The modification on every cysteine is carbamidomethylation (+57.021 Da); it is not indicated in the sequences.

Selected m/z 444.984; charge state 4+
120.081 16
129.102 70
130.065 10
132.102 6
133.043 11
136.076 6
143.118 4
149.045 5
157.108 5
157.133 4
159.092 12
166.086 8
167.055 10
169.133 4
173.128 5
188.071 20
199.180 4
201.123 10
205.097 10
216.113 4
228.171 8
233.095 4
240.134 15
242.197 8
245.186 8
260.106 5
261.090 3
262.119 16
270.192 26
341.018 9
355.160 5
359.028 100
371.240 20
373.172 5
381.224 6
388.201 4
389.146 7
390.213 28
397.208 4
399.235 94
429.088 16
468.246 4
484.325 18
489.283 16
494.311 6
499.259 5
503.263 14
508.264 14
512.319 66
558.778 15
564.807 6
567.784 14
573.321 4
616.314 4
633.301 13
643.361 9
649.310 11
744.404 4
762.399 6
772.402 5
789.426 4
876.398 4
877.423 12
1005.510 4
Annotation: b3 (399.235); b4 (512.319); y3 (390.213); b2 (270.192); a3 (371.240); a4 (484.325); y4 (489.283); y2 (262.119); y9-H2O 2+ (558.778); b8 2+ (508.264); y9 2+ (567.784); y8 2+ (503.263); y10 2+ (633.301); Imm-W (159.092); y7 (877.423); y5 (649.310); Imm-C(cam) (133.043); y1 (205.097); b5 (643.361); a2 (242.197); VK internal (228.171); DLC internal (389.146); b4-H2O (494.311); b9 2+ (564.807); b3-H2O (381.224); y6 (762.399); EKD internal (373.172); b6 (772.402); b8-H2O 2+ (499.259); EKD-H2O internal (355.160); CV internal (260.106); ME-CO internal (233.095); y8 (1005.510); CVK internal (388.201); a6 (744.404); ME internal (261.090)
Proposed peptide: RLELMEKDLCVKGW
Est. probability: 0.99
Modified residues: only the fixed ones
Chemical formula: C78H129N21O22S2
Share of listed intensity explained: 59%
From protein: FACT complex subunit SSRP1 (SSRP1, Q08945)
Position in protein: 94-107
Neutral mass: 1775.907 Da
Order not shown by the fragments: R1-L2

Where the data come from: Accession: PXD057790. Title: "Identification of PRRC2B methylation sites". The sample was obtained from Homo sapiens. The study asks whether arginines in the RG-rich regions of the human RNA-binding protein PRRC2B are methylated. HA-tagged PRRC2B was immunoprecipitated from transfected HEK 293T cells, digested with chymotrypsin and analysed by LC-MS/MS to map methylated arginines. Enzymatic digestion was performed using chymotrypsin. Acquisition: HCD on Q Exactive.